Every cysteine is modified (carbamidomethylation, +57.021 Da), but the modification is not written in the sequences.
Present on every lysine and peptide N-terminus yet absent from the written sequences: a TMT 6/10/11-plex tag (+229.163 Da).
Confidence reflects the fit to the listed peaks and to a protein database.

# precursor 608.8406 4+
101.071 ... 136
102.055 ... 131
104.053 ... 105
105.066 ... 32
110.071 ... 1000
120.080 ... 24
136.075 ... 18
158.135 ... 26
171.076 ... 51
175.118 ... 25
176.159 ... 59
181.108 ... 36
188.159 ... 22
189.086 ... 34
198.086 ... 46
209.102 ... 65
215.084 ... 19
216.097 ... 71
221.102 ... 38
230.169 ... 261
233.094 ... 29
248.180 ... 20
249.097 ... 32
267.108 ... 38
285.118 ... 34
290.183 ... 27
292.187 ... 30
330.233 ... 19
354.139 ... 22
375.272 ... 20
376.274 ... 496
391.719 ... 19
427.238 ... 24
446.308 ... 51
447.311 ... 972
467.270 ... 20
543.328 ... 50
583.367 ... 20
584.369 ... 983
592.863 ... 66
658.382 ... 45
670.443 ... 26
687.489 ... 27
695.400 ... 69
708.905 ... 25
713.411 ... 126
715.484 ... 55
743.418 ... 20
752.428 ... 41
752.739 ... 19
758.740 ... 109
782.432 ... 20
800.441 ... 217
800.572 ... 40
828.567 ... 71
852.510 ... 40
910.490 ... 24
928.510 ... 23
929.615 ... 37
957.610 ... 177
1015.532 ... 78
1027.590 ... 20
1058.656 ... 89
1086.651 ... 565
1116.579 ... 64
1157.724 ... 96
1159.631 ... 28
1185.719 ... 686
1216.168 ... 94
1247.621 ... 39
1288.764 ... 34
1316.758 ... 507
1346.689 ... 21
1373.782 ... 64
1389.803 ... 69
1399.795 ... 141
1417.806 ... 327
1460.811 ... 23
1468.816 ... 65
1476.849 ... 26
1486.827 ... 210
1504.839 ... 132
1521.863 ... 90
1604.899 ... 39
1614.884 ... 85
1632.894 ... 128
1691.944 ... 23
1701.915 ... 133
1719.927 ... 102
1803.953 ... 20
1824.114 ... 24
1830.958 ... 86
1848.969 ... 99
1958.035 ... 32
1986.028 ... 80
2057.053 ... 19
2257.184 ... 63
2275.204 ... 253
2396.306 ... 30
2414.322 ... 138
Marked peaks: 101.071 immonium Q; 102.055 immonium E; 104.053 immonium M; 110.071 immonium H; 171.076 TS-H2O internal; 181.108 HA-CO internal; 189.086 TS internal; 198.086 SQ-H2O internal; 209.102 HA internal; 215.084 MT-H2O internal; 216.097 SQ internal; 230.169 whole tag; 233.094 MT internal; 249.097 EH-H2O internal; 267.108 EH internal; 330.233 a(1); 354.139 SEH internal; 376.274 y(1); 391.719 y(5)-H2O^2+; 447.311 y(2); 584.369 y(3); 687.489 a(2); 695.400 y(4)-H2O; 713.411 y(4); 715.484 b(2); 782.432 y(5)-H2O; 800.441 y(5); 800.572 a(3); 828.567 b(3); 910.490 y(6)-H2O; 928.510 y(6); 929.615 a(4); 957.610 b(4); 1015.532 y(7); 1058.656 a(5); 1086.651 b(5); 1116.579 y(8); 1157.724 a(6); 1185.719 b(6); 1247.621 y(9); 1288.764 a(7); 1316.758 b(7); 1346.689 y(10); 1389.803 a(8); 1399.795 b(8)-H2O; 1417.806 b(8); 1476.849 a(9); 1486.827 b(9)-H2O; 1504.839 b(9); 1604.899 a(10); 1614.884 b(10)-H2O; 1632.894 b(10); 1701.915 b(11)-H2O; 1719.927 b(11); 1830.958 b(12)-H2O; 1848.969 b(12); 1958.035 a(13); 1986.028 b(13); 2057.053 b(14)
Suggested sequence: QKLEEVMTSQSEHAK
Confidence: 0.99
Mods: only the fixed ones
Molecular formula: C96[13C]12H181N24[15N]3O33S
Theoretical neutral mass: 2431.3349 Da
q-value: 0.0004
Protein match: Calcium-transporting ATPase (NEMVEDRAFT_v1g166010, A7S3H9)
Organism: Nematostella vectensis
Order not fixed by the main ion series: Q1-K2

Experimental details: The material is from Nematostella vectensis. Sample conditions: material: decellularized mesoglea (extracellular matrix). The digesting enzyme was trypsin. The instrument used was Q Exactive.